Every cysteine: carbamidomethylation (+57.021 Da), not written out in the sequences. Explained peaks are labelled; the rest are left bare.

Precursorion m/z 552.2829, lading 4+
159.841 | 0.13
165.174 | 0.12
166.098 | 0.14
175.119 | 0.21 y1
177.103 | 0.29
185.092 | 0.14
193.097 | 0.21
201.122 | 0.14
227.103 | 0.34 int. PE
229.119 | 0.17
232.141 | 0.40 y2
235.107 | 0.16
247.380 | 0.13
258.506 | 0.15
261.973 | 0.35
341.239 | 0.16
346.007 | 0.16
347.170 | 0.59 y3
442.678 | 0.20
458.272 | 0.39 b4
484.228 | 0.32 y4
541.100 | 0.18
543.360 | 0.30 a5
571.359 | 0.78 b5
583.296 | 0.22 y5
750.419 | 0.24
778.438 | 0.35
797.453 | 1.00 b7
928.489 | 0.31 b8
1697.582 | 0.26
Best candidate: RSTILPEMIGFTYNVHN[+0.9840]GR
P(correct): 0.99
Other contenders: none
Modified residues: deamidation on N17
Precursor error: +1.1 ppm
Explained intensity: 57%
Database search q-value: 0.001
Protein: Small ribosomal subunit protein uS19 (rpsS, P56026)

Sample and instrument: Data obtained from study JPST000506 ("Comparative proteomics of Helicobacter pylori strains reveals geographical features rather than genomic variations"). Sample conditions: organism: Helicobacter pylori. Digestion of the proteins employed trypsin.